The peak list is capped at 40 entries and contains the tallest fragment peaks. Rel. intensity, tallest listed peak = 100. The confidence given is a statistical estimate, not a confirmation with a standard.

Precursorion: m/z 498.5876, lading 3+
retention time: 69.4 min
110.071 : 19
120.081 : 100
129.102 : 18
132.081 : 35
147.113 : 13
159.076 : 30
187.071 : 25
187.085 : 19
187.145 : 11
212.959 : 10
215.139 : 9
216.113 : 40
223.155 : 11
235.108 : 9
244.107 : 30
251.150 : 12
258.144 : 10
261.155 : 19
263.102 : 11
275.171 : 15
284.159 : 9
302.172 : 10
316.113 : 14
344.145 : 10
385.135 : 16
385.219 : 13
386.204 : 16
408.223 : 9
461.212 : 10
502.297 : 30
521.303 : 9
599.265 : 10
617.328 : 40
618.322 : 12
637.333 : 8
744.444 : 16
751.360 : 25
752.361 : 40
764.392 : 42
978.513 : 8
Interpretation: DAESITLFDVQQK, confident, 99%
Elemental formula: C65H104N16O24
Calculated mass: 1492.7409 Da
Precursor error: +0.0 ppm
Explained intensity: 57%
Bond coverage: 7 of 12
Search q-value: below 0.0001
Protein match: Coatomer subunit alpha (COPA, Q27954)
Location: 468-480
Neutral mass: 1492.741 Da
Order taken from the database: D1-A2, S4-L7, V10-Q11
Peaks accounted for: 147.113 [y1]; 275.171 [y2]; 502.297 [y4]; 617.328 [y5]; 764.392 [y6]; 187.071 [b2]; 316.113 [b3]; 129.102 [y1-H2O]; 258.144 [y2-NH3]; 385.219 [y3-H2O]; 386.204 [y3-NH3]; 385.135 [b4-H2O]; 599.265 [b6-H2O]; 159.076 [a2]; 187.145 [IT-CO internal]; 215.139 [IT internal]; 235.108 [FD-CO internal]; 263.102 [FD internal]; 284.159 [SIT-H2O internal]; 302.172 [SIT internal]; 120.081 [imm(F)]

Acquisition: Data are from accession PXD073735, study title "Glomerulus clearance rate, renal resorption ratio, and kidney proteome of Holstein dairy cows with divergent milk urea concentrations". Species of origin: Bos taurus. Conditions of this sample: strain: German Holstein; material: kidney cortex and medulla; medium: total mixed ration, 15% crude protein. The peptides result from digestion with trypsin. These spectra were measured on Q Exactive HF.